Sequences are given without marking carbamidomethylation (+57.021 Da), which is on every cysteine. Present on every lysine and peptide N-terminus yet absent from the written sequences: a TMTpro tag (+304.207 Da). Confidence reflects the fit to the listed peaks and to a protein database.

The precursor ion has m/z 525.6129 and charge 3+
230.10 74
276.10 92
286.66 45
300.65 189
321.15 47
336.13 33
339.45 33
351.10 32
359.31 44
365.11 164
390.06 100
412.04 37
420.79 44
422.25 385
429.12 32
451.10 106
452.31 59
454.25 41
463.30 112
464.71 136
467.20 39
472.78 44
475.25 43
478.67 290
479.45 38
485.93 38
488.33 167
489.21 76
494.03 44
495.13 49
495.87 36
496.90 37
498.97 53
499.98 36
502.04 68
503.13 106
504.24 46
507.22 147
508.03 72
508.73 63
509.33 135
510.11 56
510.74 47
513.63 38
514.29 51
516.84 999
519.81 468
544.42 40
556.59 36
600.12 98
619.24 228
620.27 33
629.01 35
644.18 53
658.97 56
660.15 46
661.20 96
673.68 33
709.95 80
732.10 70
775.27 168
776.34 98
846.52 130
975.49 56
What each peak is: 359.31 is y3 +AIR, 488.33 is y4 +E, 619.24 is y5 +M, 846.52 is y7 +NL, 975.49 is y8 +E, 463.30 is b2 +SA, 300.65 is b3^2 +H, 365.11 is b4^2 +E, 422.25 is b5^2 +N, 478.67 is b6^2 +L, 544.42 is b7^2 +M, 519.81 is precursor-18^3, 620.27 is y5 M+1
Assignment: SAHENLMEAIR
Chance of being right: 99%
Other possibilities: -
Modified residues: only the fixed ones
Theoretical neutral mass: 1573.8207 Da
Error: -2.4 ppm
Cleavages seen: 7 of 10
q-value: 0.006
Protein match: Leiomodin-2 (LMOD2, Q6P5Q4)
Protein positions: 520-530
Neutral mass: 1573.817 Da
Order taken from the database: S1-A2, A9-R11

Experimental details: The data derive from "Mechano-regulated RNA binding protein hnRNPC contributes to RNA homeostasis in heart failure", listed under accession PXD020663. In terms of species, the sample is from Homo sapiens. Proteolytic enzyme: trypsin. Mass spectrometer: Orbitrap Fusion Lumos. Fragmentation method: CID. Fragment tolerance: 0.5 m/z.